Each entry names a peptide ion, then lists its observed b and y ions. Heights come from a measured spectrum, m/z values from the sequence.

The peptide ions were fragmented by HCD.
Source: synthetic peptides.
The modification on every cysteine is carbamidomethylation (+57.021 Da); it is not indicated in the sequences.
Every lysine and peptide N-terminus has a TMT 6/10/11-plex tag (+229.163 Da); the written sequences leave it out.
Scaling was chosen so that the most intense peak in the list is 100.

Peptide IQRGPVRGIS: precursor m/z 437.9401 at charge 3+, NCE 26
106.050   43.2% (y_1), 219.134   2.3% (y_2), 314.211   95.5% (b_3++), 342.721   18.2% (b_4++), 343.254   25.0% (b_1)
440.782   29.5% (b_6++), 471.313   27.3% (b_2), 485.283   22.7% (y_9++), 518.833   6.8% (b_7++), 531.325   11.4% (y_5)
547.343   9.1% (b_8++), 628.378   56.8% (y_6), 685.399   100.0% (y_7)

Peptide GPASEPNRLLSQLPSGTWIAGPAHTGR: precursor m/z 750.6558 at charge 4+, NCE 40
175.119   19.0% (y_1), 232.140   6.0% (y_2), 235.627   6.0% (y_4++), 271.146   2.0% (y_5++), 287.192   9.0% (b_1)
319.672   10.0% (y_6++), 333.188   12.0% (y_3), 348.183   12.0% (y_7++), 383.701   8.0% (y_8++), 440.243   1.0% (y_9++)
455.282   6.0% (b_3), 470.247   14.0% (y_4), 519.780   7.0% (b_8++), 541.284   11.0% (y_5), 542.314   7.0% (b_4)
576.322   5.0% (b_9++), 632.864   9.0% (b_10++), 638.337   29.0% (y_6), 671.356   23.0% (b_5), 676.380   14.0% (b_11++)
695.358   62.0% (y_7), 704.360   1.0% (y_14++), 740.409   90.0% (b_12++), 766.395   100.0% (y_8), 768.409   9.0% (b_6)
796.952   60.0% (b_13++), 845.478   4.0% (b_14++), 879.480   34.0% (y_9), 882.452   3.0% (b_7), 888.994   11.0% (b_15++)
917.505   24.0% (b_16++), 968.029   26.0% (b_17++), 1038.553   4.0% (b_8), 1061.068   4.0% (b_18++), 1065.559   11.0% (y_10)
1117.610   2.0% (b_19++), 1166.607   3.0% (y_11), 1181.640   2.0% (b_21++), 1223.628   3.0% (y_12), 1264.721   3.0% (b_10)
1265.684   2.0% (b_23++), 1310.660   4.0% (y_13), 1351.753   2.0% (b_11), 1407.713   5.0% (y_14), 1479.812   3.0% (b_12)
1592.896   4.0% (b_13)

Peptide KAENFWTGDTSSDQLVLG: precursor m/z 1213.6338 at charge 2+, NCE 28
189.123   2.0% (y_2), 529.334   2.0% (y_5), 587.428   4.0% (b_1), 658.465   2.0% (b_2), 754.401   15.0% (b_9++)
787.508   4.0% (b_3), 804.925   4.0% (b_10++), 848.441   5.0% (b_11++), 891.957   4.0% (b_12++), 901.551   3.0% (b_4)
919.473   1.0% (y_9), 949.470   37.0% (b_13++), 1013.500   66.0% (b_14++), 1048.619   6.0% (b_5), 1070.042   91.0% (b_15++)
1119.576   100.0% (b_16++), 1176.118   37.0% (b_17++), 1234.698   6.0% (b_6), 1335.746   4.0% (b_7), 1392.768   1.0% (b_8)
1507.795   3.0% (b_9)

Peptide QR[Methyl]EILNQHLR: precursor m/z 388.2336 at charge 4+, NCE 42
175.119   82.0% (y_1), 213.135   15.0% (y_3++), 264.676   24.0% (b_2++), 288.203   77.0% (y_2), 329.198   100.0% (b_3++)
358.229   13.0% (b_1), 385.740   26.0% (b_4++), 425.262   26.0% (y_3), 442.282   10.0% (b_5++), 499.303   14.0% (b_6++)
528.346   1.0% (b_2), 553.320   5.0% (y_4), 657.388   3.0% (b_3), 667.363   3.0% (y_5), 770.472   5.0% (b_4)
780.448   2.0% (y_6), 883.556   1.0% (b_5)

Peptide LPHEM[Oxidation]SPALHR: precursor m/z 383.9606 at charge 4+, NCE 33
156.593   23.0% (y_2++), 175.119   62.0% (y_1), 213.135   8.0% (y_3++), 289.187   33.0% (b_3++), 297.180   18.0% (y_5++)
312.178   100.0% (y_2), 340.696   3.0% (y_6++), 343.254   56.0% (b_1), 353.708   68.0% (b_4++), 425.262   79.0% (y_3)
427.226   59.0% (b_5++), 440.307   20.0% (b_2), 470.742   79.0% (b_6++), 496.299   33.0% (y_4), 519.268   8.0% (b_7++)
547.264   2.0% (y_9++), 554.787   11.0% (b_8++), 577.366   19.0% (b_3), 593.352   18.0% (y_5), 680.384   9.0% (y_6)
706.409   7.0% (b_4)

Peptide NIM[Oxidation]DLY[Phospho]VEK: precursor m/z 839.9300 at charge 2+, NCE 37
344.213   100.0% (b_1), 376.276   70.0% (y_1), 457.297   56.0% (b_2), 505.318   35.0% (y_2), 604.387   22.0% (y_3)
719.360   19.0% (b_4), 832.444   15.0% (b_5), 847.416   16.0% (y_4), 960.500   32.0% (y_5), 1075.527   18.0% (y_6)
1174.542   3.0% (b_7), 1222.563   2.0% (y_7), 1303.584   2.0% (b_8)

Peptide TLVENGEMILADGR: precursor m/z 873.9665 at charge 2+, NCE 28
175.119   6.0% (y_1), 232.140   100.0% (y_2), 331.218   21.0% (b_1), 347.167   5.0% (y_3), 418.204   5.0% (y_4)
444.302   22.0% (b_2), 531.289   8.0% (y_5), 543.370   25.0% (b_3), 644.373   3.0% (y_6), 672.413   18.0% (b_4)
775.413   13.0% (y_7), 786.456   7.0% (b_5), 843.477   3.0% (b_6), 961.477   6.0% (y_9), 972.520   15.0% (b_7)
1075.520   14.0% (y_10), 1103.560   12.0% (b_8), 1204.563   14.0% (y_11), 1216.645   12.0% (b_9), 1303.631   14.0% (y_12)
1329.729   7.0% (b_10), 1400.766   2.0% (b_11), 1416.715   10.0% (y_13), 1515.793   25.0% (b_12)

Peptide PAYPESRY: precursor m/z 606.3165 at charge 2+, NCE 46
182.081   7.0% (y_1), 338.182   8.0% (y_2), 398.260   100.0% (b_2), 425.214   47.0% (y_3), 515.780   4.0% (b_7++)
561.323   93.0% (b_3), 651.310   25.0% (y_5), 658.376   9.0% (b_4), 787.419   13.0% (b_5), 814.373   5.0% (y_6)
885.410   7.0% (y_7)

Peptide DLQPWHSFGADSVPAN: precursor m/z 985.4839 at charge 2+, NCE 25
301.151   81.7% (y_3), 345.197   6.7% (b_1), 400.219   3.3% (y_4), 458.281   3.3% (b_2), 586.340   18.3% (b_3)
620.819   5.0% (b_8++), 649.330   6.7% (b_9++), 684.849   13.3% (b_10++), 730.337   3.3% (y_8), 742.362   51.7% (b_11++)
785.878   70.0% (b_12++), 835.412   100.0% (b_13++), 869.472   11.7% (b_5), 883.939   5.0% (b_14++), 919.457   11.7% (b_15++)
1006.531   13.3% (b_6), 1093.563   3.3% (b_7), 1101.496   1.7% (y_11), 1368.690   3.3% (b_10), 1669.817   3.3% (b_13)

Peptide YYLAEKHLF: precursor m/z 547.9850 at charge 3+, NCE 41
166.086   5.0% (y_1), 279.170   4.0% (y_2), 393.234   37.0% (b_1), 416.229   3.0% (y_3), 556.297   72.0% (b_2)
613.863   100.0% (b_6++), 669.381   51.0% (b_3), 682.392   8.0% (b_7++), 740.418   37.0% (b_4), 773.487   3.0% (y_4)
869.461   34.0% (b_5), 902.530   2.0% (y_5), 973.567   2.0% (y_6), 1086.651   2.0% (y_7)

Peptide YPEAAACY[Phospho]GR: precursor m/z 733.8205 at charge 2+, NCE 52
175.119   99.0% (y_1), 232.140   32.0% (y_2), 393.234   100.0% (b_1), 475.170   12.0% (y_3), 490.286   7.0% (b_2)
619.329   62.0% (b_3), 635.201   7.0% (y_4), 690.366   39.0% (b_4), 706.238   8.0% (y_5), 761.403   17.0% (b_5)
777.275   6.0% (y_6), 832.440   6.0% (b_6), 848.312   7.0% (y_7), 1074.407   3.0% (y_9)

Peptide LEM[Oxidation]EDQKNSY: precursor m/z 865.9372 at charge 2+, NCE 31
343.254   35.3% (b_1), 472.297   42.7% (b_2), 619.332   2.9% (b_3), 674.863   14.7% (b_7++), 731.884   19.1% (b_8++)
740.414   19.1% (y_4), 748.375   5.9% (b_4), 775.400   17.7% (b_9++), 863.402   45.6% (b_5), 868.473   100.0% (y_5)
983.500   23.5% (y_6), 991.460   5.9% (b_6), 1112.542   17.7% (y_7), 1259.578   7.4% (y_8), 1388.620   11.8% (y_9)